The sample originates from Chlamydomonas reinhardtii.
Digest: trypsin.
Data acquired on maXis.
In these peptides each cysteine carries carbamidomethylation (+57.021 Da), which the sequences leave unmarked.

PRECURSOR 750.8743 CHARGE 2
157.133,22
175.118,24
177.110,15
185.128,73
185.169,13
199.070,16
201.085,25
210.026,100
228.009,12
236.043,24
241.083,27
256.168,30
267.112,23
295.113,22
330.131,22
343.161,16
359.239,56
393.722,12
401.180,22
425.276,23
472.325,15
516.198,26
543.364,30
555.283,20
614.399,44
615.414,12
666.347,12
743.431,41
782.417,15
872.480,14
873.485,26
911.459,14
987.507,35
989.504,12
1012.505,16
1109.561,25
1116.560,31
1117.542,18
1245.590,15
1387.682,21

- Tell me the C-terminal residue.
  It is arginine (R).

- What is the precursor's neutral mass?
  Applying (m/z − 1.00728) × 2 yields 1499.734 Da.

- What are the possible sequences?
  * IAAEEDEEAAILAR - 99%

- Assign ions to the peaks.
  {"175.118": "y1", "359.239": "y3", "472.325": "y4", "543.364": "y5", "614.399": "y6", "743.431": "y7", "872.480": "y8", "987.507": "y9", "1116.560": "y10", "1245.590": "y11", "1387.682": "y13", "185.128": "b2", "256.168": "b3", "157.133": "a2", "201.085": "internal AE", "330.131": "internal AEE"}

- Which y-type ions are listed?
  y1, y3, y4, y5, y6, y7, y8, y9, y10, y11 and y13.

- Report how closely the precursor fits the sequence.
  The theoretical value, m/z 750.8807, yields a relative error of -8.5 ppm.